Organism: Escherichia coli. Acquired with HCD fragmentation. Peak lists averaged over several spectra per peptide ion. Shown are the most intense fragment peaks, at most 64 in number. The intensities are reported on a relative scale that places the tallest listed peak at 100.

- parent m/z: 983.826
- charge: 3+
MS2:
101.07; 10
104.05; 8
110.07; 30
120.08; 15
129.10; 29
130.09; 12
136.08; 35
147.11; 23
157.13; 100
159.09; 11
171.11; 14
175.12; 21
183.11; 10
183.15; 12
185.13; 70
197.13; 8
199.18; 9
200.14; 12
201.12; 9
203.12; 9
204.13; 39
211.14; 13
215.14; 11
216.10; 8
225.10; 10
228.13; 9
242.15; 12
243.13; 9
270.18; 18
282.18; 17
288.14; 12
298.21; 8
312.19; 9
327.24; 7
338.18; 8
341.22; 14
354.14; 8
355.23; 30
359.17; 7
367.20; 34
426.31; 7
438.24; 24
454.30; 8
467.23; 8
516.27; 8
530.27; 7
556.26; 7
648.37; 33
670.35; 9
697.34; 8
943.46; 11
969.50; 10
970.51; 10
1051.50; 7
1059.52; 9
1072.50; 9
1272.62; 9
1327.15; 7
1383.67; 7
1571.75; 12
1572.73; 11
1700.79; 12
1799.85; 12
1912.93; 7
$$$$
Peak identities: {"y1 +K": 147.11, "y2 +G": 204.13, "y3 +Y": 367.20, "y4 +A": 438.24, "y6 +PL": 648.37, "y9 +SGE(na)": 943.46, "y10 +E": 1072.50, "y12 +SL": 1272.62, "y15 +GNQ": 1571.75, "y16 +E": 1700.79, "y17 +V": 1799.85, "y18 +L": 1912.93, "b2 +AI": 185.13, "b3 +I": 298.21, "b4 +G": 355.23, "b5 +V": 454.30, "y1-H2O": 129.10, "y1-NH3": 130.09, "a2": 157.13, "a4": 327.24, "a5": 426.31, "int(IG)": 171.11, "int(SL-H2O)": 183.11, "int(PL-CO)": 183.15, "int(SL)": 201.12, "int(PL)": 211.14, "int(LE-CO)": 215.14, "int(QS)": 216.10, "int(SH)": 225.10, "int(LE)": 243.13, "int(IGV)": 270.18, "int(PLA)": 282.18, "int(GVM)": 288.14, "int(SHL)": 338.18, "int(ESH)": 354.14, "int(ESHL)": 467.23, "Q immonium": 101.07, "M immonium": 104.05, "H immonium": 110.07, "Y immonium": 136.08, "y15 M+1": 1572.73}
Best candidate: AIIGVMVESHLVEGNQSLESGEPLAYGK with a sodium ion in place of a proton (+21.982 Da); the site is not settled, 99%
Protein match: Phospho-2-dehydro-3-deoxyheptonate aldolase, Phe-sensitive (aroG, P0AB91)
Species: Escherichia coli